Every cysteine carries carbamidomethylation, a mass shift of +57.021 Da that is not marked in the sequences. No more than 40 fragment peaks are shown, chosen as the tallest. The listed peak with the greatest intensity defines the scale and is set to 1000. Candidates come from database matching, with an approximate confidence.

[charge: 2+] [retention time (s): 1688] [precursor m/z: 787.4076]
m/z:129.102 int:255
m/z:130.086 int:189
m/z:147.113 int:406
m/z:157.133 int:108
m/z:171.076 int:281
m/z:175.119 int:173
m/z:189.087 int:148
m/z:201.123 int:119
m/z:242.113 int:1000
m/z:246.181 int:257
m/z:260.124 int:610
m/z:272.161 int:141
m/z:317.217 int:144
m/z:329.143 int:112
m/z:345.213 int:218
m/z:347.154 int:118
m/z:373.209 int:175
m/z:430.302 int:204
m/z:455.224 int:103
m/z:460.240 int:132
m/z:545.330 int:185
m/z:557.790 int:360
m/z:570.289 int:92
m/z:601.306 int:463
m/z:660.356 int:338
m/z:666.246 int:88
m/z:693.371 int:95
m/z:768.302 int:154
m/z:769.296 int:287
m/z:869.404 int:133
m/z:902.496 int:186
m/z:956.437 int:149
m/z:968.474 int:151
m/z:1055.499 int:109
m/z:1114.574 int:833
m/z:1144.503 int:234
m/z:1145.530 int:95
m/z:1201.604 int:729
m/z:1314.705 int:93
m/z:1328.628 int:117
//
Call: STAISPDNKN(deam)DIAVK (98%)
Mods: deamidation on N10
Molecular formula: C66H112N18O26
Calculated monoisotopic mass: 1572.7995 Da
Bonds covered: 11 of 14
Measured neutral mass: 1572.801 Da
Peaks accounted for: y(1)-18 at 129.102, y(1)-17 at 130.086, y(1) at 147.113, b(2)-18 at 171.076, b(2) at 189.087, int IS at 201.123, b(3)-18 at 242.113, y(2) at 246.181, b(3) at 260.124, int AIS at 272.161, y(3) at 317.217, a(4) at 345.213, b(4) at 373.209, y(4) at 430.302, int PDNK at 455.224, b(5) at 460.240, y(5) at 545.330, y(10)(2+) at 557.790, y(11)(2+) at 601.306, y(6) at 660.356, y(13)(2+) at 693.371, y(8) at 902.496, y(10) at 1114.574, b(11) at 1144.503, y(11) at 1201.604, b(13) at 1328.628

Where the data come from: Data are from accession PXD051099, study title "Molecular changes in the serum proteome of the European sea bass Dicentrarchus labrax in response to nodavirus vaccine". The sample is from Dicentrarchus labrax. Conditions of this sample: material: blood serum. The digest was prepared with trypsin. MS instrument: Orbitrap Exploris 480.